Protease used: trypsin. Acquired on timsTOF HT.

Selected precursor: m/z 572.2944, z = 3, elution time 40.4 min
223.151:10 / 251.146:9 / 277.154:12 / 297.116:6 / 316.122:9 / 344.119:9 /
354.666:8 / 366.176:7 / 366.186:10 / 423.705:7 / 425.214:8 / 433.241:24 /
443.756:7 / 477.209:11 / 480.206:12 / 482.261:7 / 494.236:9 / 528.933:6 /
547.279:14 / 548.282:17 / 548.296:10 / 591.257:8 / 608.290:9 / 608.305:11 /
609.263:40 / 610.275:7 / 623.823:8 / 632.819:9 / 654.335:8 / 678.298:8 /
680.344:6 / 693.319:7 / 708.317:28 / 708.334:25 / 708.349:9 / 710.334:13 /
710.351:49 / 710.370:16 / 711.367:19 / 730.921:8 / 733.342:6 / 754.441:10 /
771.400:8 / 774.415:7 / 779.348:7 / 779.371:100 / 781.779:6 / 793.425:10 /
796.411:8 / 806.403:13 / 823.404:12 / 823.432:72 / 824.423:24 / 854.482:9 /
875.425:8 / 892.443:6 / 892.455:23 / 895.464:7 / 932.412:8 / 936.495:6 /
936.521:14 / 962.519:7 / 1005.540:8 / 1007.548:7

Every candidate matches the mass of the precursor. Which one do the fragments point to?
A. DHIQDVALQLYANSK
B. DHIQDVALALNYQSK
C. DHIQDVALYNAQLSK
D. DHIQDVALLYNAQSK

D, i.e. DHIQDVALLYNAQSK.

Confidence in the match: 0.99
Peak labels:
m/z 779.37: b7
m/z 823.43: y7
m/z 710.35: y6
m/z 609.26: b5
m/z 708.33: b6
m/z 433.24: y4
m/z 892.46: b8
m/z 547.28: y5
m/z 936.52: y8
m/z 806.40: y7-NH3
m/z 277.15: LY internal
m/z 477.21: b4-NH3
m/z 632.82: b11-H2O++
m/z 494.24: b4
m/z 875.43: b8-NH3
m/z 354.67: b6++
m/z 591.26: b5-H2O
m/z 1005.54: b9
m/z 1007.55: y9
m/z 693.32: y6-NH3
m/z 366.18: b3